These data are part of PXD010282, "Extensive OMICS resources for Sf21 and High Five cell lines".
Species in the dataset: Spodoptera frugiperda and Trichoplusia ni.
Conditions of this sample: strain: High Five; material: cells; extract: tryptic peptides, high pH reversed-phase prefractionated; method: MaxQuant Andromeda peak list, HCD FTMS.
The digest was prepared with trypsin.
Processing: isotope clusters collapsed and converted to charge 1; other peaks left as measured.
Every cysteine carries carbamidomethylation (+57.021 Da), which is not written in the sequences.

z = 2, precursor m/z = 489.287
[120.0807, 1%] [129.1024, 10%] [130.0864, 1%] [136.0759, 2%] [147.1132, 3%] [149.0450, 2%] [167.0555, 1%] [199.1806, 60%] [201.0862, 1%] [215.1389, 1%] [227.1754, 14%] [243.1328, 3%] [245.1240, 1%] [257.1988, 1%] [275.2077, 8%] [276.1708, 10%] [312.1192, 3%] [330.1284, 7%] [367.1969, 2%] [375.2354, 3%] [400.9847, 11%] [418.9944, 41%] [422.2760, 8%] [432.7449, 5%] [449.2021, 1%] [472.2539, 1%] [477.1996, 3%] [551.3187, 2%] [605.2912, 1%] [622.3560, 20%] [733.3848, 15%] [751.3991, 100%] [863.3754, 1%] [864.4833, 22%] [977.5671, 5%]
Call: LIEAEFKK
Estimated probability: 99%
Modified residues: none
Formula: C46H76N10O13
Theoretical neutral mass: 976.5593 Da
Explained intensity: 82%
Precursor neutral mass: 976.559 Da
Order not shown by the fragments: none
Ion assignments: 120.0807 -> imm(F) | 129.1024 -> y1-H2O | 130.0864 -> y1-NH3 | 147.1132 -> y1 | 199.1806 -> a2 | 201.0862 -> int(EA) | 215.1389 -> int(IE-CO) | 227.1754 -> b2 | 243.1328 -> int(IE) | 257.1988 -> y2-H2O | 275.2077 -> y2 | 276.1708 -> int(FK) | 312.1192 -> int(EAE-H2O) | 330.1284 -> int(EAE) | 367.1969 -> y6-H2O(2+) | 422.2760 -> y3 | 432.7449 -> y7(2+) | 477.1996 -> int(EAEF) | 551.3187 -> y4 | 622.3560 -> y5 | 733.3848 -> y6-H2O | 751.3991 -> y6 | 864.4833 -> y7 | 977.5671 -> p